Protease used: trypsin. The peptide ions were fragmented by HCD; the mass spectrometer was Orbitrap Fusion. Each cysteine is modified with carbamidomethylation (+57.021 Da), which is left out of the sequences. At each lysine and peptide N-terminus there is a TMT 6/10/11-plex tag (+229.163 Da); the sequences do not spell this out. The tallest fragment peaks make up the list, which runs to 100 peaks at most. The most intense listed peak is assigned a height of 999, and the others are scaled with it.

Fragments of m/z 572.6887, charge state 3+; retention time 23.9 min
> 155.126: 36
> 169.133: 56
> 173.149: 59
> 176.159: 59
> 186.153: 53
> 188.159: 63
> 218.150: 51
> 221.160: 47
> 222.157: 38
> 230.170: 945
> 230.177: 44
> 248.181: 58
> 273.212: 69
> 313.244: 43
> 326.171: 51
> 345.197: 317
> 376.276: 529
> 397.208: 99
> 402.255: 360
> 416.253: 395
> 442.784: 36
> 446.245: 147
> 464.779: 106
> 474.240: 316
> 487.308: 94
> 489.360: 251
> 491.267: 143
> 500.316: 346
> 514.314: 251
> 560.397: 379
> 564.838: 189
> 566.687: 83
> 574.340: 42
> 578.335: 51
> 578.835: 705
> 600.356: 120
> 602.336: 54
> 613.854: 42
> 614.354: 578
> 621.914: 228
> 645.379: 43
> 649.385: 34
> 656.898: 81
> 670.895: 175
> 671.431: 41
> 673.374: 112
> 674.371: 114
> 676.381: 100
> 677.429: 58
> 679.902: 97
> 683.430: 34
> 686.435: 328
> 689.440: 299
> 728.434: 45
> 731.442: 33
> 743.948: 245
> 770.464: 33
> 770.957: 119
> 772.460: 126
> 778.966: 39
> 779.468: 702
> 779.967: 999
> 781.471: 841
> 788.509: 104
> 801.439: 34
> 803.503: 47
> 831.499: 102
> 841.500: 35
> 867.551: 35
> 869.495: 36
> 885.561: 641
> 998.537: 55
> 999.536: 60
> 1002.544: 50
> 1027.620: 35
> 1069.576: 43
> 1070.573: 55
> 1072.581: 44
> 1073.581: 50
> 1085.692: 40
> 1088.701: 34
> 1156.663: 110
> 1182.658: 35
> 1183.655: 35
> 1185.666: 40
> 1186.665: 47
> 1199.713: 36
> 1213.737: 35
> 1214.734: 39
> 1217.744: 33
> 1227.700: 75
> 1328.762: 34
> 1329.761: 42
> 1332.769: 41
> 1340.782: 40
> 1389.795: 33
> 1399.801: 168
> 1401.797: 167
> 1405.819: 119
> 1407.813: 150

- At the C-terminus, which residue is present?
  Lysine (K)

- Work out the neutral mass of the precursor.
  Multiplying (m/z − 1.00728) by 3 gives a neutral mass of 1715.044 Da.

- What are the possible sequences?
  DEKPVEAIK
Confidence in the match: 99%

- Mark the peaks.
  230.170 is whole tag, 326.171 is internal PVE, 345.197 is b1, 376.276 is y1, 397.208 is internal PVEA, 416.253 is b3 2+, 446.245 is a2, 464.779 is b4 2+, 474.240 is b2, 487.308 is internal EK, 489.360 is y2, 514.314 is b5 2+, 560.397 is y3, 566.687 is prec-H2O 3+, 578.835 is b6 2+, 614.354 is b7 2+, 621.914 is y7 2+, 670.895 is b8 2+, 671.431 is y4-H2O, 677.429 is y8-H2O 2+, 683.430 is internal EKPV, 686.435 is y8 2+, 689.440 is y4, 788.509 is y5, 803.503 is a3, 831.499 is b3, 867.551 is y6-H2O, 885.561 is y6, 1027.620 is b5, 1156.663 is b6, 1227.700 is b7, 1340.782 is b8

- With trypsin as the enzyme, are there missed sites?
  None.